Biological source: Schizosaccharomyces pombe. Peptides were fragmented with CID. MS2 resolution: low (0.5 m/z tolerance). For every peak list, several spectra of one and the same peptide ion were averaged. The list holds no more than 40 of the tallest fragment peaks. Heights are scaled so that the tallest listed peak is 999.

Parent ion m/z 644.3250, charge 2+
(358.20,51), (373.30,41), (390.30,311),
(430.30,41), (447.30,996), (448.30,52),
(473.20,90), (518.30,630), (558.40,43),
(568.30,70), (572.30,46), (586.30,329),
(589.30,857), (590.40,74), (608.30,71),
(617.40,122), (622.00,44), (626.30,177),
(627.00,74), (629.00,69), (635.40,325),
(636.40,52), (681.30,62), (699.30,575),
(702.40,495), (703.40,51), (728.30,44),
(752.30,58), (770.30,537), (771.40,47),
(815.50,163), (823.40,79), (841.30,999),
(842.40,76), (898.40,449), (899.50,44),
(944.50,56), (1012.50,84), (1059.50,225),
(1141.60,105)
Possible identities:
* DIDELIAAGNEK, secure
Formula: C54H90N14O22 | Explained intensity: 92%
Marked peaks: [(390.30, "y3"), (447.30, "y4"), (518.30, "y5"), (589.30, "y6"), (702.40, "y7"), (815.50, "y8"), (944.50, "y9"), (1059.50, "y10"), (473.20, "b4"), (586.30, "b5"), (699.30, "b6"), (770.30, "b7"), (841.30, "b8"), (898.40, "b9"), (1012.50, "b10"), (1141.60, "b11"), (373.30, "y3-17"), (430.30, "y4-17"), (572.30, "y6-17"), (568.30, "b5-18"), (681.30, "b6-18"), (752.30, "b7-18"), (823.40, "b8-18"), (558.40, "a5"), (635.40, "p-18^2+"), (448.30, "y4 iso1"), (590.40, "y6 iso1"), (703.40, "y7 iso1"), (771.40, "b7 iso1"), (842.40, "b8 iso1"), (899.50, "b9 iso1")]